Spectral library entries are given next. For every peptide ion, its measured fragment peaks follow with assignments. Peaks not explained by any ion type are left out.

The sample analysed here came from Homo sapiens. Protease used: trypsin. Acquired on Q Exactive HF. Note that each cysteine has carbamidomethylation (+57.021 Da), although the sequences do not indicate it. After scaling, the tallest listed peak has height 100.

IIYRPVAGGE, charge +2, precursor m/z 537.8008
961.51,"20" [y9];
927.54,"8" [b9];
899.54,"4" [a9];
870.52,"12" [b8];
848.42,"100" [y8];
842.52,"4" [a8];
830.41,"5" [y8-H2O];
813.50,"11" [b7];
785.50,"9" [a7];
742.46,"6" [b6];
714.47,"8" [a6];
685.36,"9" [y7];
546.34,"6" [b4];
529.26,"9" [y6];
262.10,"6" [y3];
244.09,"4" [y3-H2O];
227.17,"16" [b2];
205.08,"22" [y2];
199.18,"81" [a2];
187.07,"10" [y2-H2O];
186.09,"5" [AGG internal];
148.06,"33" [y1];
136.08,"37" [immonium Y];
130.05,"9" [y1-H2O];
102.05,"15" [immonium E]
Match confidence: 99%

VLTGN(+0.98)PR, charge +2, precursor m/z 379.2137
658.35,"4" [y6];
640.34,"1" [y6-H2O];
545.26,"12" [y5];
468.24,"3" [b5-H2O];
444.22,"2" [y4];
320.67,"1" [y6-H2O^2];
274.10,"3" [TGN(+0.98) internal];
272.17,"100" [y2];
255.14,"6" [y2-NH3];
215.14,"2" [LT internal];
213.16,"8" [b2];
213.09,"1" [N(+0.98)P internal];
187.14,"2" [LT-CO internal];
185.16,"31" [a2];
185.09,"1" [N(+0.98)P-CO internal];
175.12,"24" [y1];
159.08,"5" [TG internal];
158.09,"4" [y1-NH3];
141.07,"1" [TG-H2O internal];
129.11,"1" [immonium R];
112.09,"3" [immonium R-NH3]
Match confidence: 98%

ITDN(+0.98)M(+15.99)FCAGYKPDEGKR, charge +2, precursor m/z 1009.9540
1466.62,"6" [b13-CH4SO];
1427.67,"12" [y12];
1280.60,"23" [y11];
1120.57,"28" [y10];
1049.54,"41" [y9];
977.95,"100" [precursor-CH4SO^2];
953.41,"12" [y16^2];
921.41,"14" [y16-CH4SO^2];
902.89,"10" [y15^2];
870.88,"14" [y15-CH4SO^2];
845.38,"14" [y14^2];
829.45,"27" [y7];
813.37,"16" [y14-CH4SO^2];
788.36,"15" [y13^2 iso1];
787.85,"12" [y13^2];
755.86,"17" [y13-CH4SO^2];
714.34,"9" [y12^2];
701.36,"91" [y6];
640.80,"6" [y11^2];
604.30,"5" [y5];
592.23,"6" [b5];
489.28,"52" [y4];
479.14,"7" [TDN(+0.98)M(+15.99) internal];
445.20,"9" [b4];
378.10,"5" [DN(+0.98)M(+15.99) internal];
360.23,"21" [y3];
215.14,"5" [b2];
187.14,"5" [a2];
175.12,"85" [y1];
158.09,"7" [y1-NH3]
Match confidence: 99%

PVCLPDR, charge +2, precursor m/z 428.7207
759.38,"43" [y6];
660.31,"99" [y5];
643.28,"3" [y5-NH3];
500.28,"17" [y4];
387.20,"25" [y3];
370.17,"22" [y3-NH3];
357.15,"13" [b3];
197.13,"25" [b2];
175.12,"70" [y1];
169.13,"100" [a2];
158.09,"8" [y1-NH3];
133.04,"5" [immonium C(cam)];
129.11,"3" [immonium R];
112.09,"7" [immonium R-NH3]
Match confidence: 98%